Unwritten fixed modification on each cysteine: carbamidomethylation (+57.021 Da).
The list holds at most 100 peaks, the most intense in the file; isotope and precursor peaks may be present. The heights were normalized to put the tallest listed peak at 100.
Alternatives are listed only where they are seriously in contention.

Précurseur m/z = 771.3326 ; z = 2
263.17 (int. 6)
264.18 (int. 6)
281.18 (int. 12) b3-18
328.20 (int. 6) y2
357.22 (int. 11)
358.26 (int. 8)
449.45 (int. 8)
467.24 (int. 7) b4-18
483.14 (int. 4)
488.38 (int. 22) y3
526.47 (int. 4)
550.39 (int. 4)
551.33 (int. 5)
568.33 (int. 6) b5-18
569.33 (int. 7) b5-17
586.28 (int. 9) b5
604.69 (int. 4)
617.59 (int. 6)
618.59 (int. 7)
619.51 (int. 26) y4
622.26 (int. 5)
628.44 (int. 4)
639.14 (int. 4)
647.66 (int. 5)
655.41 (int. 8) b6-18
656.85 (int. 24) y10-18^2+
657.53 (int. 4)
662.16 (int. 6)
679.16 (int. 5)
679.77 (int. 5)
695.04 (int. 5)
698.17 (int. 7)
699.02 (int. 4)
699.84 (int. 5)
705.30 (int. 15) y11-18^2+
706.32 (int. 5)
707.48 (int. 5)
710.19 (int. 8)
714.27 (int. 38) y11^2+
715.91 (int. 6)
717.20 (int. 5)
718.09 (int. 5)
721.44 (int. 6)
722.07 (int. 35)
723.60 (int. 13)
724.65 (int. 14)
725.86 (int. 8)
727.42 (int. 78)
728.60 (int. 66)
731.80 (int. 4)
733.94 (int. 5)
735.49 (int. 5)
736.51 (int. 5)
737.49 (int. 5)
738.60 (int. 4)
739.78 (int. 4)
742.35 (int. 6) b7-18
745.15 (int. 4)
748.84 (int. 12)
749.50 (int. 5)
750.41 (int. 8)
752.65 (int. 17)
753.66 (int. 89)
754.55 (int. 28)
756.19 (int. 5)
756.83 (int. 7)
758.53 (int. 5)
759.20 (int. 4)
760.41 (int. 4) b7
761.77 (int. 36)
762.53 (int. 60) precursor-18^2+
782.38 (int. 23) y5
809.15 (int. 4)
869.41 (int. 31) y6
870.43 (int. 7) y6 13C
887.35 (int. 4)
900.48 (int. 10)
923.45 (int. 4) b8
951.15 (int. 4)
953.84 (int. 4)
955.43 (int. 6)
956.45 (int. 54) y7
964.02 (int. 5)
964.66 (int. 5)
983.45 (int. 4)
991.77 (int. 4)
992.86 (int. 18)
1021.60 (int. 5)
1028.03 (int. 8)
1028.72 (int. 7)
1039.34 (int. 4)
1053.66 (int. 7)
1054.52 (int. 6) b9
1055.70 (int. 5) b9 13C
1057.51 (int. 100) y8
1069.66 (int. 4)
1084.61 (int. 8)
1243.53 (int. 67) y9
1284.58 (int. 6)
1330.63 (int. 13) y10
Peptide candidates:
1. NPSWTSSYMCFR[+6.0201] - 0.99
Calculated mass: 1540.6534 Da | Bonds covered: 10 of 11 | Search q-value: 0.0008 | Observed mass: 1540.651 Da | Order not shown by the fragments: F11-R12

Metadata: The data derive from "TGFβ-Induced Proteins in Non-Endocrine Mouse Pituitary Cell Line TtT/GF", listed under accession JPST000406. Organism: Mus musculus. The digestion used trypsin. The measurements were made on LTQ Orbitrap. Fragment m/z values are accurate only to about 0.5.